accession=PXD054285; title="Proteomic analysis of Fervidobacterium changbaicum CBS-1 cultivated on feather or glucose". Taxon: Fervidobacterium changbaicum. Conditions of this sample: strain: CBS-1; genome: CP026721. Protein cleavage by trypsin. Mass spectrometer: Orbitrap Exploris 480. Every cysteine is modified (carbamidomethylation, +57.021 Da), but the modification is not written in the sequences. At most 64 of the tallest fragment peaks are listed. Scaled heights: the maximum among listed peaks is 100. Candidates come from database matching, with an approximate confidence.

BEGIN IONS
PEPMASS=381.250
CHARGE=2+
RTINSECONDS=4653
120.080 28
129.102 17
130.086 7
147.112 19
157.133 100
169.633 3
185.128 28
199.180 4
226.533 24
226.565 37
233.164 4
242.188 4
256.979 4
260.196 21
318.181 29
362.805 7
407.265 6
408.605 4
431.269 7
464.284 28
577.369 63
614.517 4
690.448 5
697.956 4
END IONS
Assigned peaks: immonium F 120.08, y1-H2O 129.10, y1-NH3 130.09, y1 147.11, a2 157.13, b2 185.13, y2 260.20, LGF internal 318.18, y3 407.27, y4 464.28, y5 577.37, y6 690.45
Proposed peptide: ALLGFLK
Confidence: 99%
Modified residues: none; Formula: C38H64N8O8; Calculated monoisotopic mass: 760.4847 Da; Intensity explained: 77%; Residues the ladder does not order: none